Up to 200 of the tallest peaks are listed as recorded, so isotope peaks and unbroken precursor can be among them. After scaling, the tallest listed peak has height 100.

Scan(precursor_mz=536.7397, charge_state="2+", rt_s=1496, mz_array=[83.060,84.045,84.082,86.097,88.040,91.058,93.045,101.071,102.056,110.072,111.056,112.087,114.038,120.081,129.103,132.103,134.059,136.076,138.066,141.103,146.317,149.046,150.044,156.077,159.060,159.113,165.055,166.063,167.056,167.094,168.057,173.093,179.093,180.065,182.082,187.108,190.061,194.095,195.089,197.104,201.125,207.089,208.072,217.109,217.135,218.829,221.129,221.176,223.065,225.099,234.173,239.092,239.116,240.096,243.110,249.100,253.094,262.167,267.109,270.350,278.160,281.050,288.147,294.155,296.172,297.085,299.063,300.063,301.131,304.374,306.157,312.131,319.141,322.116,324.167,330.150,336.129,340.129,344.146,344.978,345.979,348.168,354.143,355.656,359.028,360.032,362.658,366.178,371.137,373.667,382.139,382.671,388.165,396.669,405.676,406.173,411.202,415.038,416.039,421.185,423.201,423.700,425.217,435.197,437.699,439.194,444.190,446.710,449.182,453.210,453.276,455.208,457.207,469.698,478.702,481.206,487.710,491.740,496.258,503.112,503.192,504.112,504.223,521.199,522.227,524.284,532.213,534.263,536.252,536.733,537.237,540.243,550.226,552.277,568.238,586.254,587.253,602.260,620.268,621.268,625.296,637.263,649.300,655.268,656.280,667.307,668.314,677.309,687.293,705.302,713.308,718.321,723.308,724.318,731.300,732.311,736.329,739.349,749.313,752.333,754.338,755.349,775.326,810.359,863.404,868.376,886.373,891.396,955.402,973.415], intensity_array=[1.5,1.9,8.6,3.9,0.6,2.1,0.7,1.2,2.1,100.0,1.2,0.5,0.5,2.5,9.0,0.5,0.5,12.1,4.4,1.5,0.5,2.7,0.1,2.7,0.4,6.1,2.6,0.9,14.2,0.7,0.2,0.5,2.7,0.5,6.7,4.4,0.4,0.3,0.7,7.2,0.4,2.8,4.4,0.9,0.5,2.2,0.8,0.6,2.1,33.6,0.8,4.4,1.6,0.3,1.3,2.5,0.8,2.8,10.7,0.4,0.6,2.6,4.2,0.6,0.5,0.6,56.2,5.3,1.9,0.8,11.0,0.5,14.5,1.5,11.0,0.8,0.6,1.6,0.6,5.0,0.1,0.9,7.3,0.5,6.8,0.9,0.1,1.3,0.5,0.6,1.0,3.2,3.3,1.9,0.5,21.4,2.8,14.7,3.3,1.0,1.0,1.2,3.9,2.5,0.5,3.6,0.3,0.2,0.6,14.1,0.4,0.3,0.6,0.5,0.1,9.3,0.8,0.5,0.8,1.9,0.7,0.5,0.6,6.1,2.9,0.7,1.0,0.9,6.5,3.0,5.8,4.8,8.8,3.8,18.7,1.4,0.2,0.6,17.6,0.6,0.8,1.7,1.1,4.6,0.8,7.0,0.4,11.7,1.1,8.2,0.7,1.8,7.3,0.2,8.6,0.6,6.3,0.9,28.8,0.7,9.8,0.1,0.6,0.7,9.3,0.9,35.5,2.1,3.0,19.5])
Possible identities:
- VSHEVDSHY 99%
Mods: none
Elemental formula: C46H65N13O17
Calculated monoisotopic mass: 1071.4621 Da
Error: +2.5 ppm
Explained intensity: 57%
Cleavages seen: 7 of 8
From protein: Dynactin subunit 4 (DCTN4, Q9UJW0)
Protein positions: 42-50
Measured neutral mass: 1071.465 Da
Residues whose order the peaks leave open: V1-S2
Interpreted peaks: immonium H = 110.072; y7+ = 886.373; int SH = 225.099; y6+ = 749.313; y3+ = 406.173; y5+ = 620.268; y2+ = 319.141; b4+ = 453.210; immonium Y = 136.076; b3-H2O+ = 306.157; b3+ = 324.167; int HE = 267.109; b7+ = 754.338; int HEVD = 481.206; a8+ = 863.404; y6-H2O+ = 731.300; int SHE = 354.143; int SH-CO = 197.104; b6+ = 667.307; y1+ = 182.082; b7-H2O+ = 736.329; a2+ = 159.113; y4+ = 521.199; b2+ = 187.108; a4+ = 425.217; b5+ = 552.277; int VDSH = 439.194; y3-H2O+ = 388.165; y8-H2O+ = 955.402; int SH-H2O = 207.089; int HE-H2O = 249.100; b4-H2O+ = 435.197; immonium E = 102.056; b8+ = 891.396; y2-H2O+ = 301.131; immonium E-H2O = 84.045; int HE-CO = 239.116; int DSH = 340.129; int DSH-H2O = 322.116; int HEV = 366.178; b6-H2O+ = 649.300; int HEV-H2O = 348.168; b5-H2O+ = 534.263; y4-H2O+ = 503.192; a5+ = 524.284; y5+ iso1 = 621.268; int EVD = 344.146; int SHE-H2O = 336.129; immonium D = 88.040; y5-H2O+ = 602.260; a3+ = 296.172; b6+ iso1 = 668.314

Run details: The sample was sourced from Homo sapiens. Conditions of this sample: extract: MHC class I immunoprecipitated peptides. These are peptides measured without any protease digest. The data come from orbitrap.